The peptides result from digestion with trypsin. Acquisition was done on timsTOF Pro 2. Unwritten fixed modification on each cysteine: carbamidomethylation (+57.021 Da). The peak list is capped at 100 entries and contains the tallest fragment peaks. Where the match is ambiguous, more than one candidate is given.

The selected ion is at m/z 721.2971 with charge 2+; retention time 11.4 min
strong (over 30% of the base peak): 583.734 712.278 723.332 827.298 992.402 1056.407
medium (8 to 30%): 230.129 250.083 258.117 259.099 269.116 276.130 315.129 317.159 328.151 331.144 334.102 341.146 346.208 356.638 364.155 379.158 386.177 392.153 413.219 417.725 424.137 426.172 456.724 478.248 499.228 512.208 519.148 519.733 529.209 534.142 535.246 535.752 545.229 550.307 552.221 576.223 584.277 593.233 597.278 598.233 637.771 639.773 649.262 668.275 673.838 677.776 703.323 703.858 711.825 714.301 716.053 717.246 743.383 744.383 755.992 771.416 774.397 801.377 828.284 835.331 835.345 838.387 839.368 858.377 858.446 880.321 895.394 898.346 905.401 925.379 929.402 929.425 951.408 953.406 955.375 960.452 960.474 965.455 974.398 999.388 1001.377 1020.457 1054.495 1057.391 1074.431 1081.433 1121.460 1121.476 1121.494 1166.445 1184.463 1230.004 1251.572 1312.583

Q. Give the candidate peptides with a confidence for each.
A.
#1 AWQGTADGGM[+15.9949]M[+15.9949]ER - 99%

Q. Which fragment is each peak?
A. a2+ (230.129), y6++ (356.638), b3+ (386.177), b4-NH3+ (426.172), y11-H2O++ (583.734), b6-H2O+ (597.278), y4+ (598.233), y6+ (712.278), y7+ (827.298), y8-H2O+ (880.321), y8+ (898.346), y9+ (999.388), y10+ (1056.407), b11-CH4SO+ (1074.431), y11-H2O+ (1166.445), y11+ (1184.463)

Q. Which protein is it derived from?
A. Scaffold attachment factor B1 (Safb, D3YXK2), residues 854 to 866.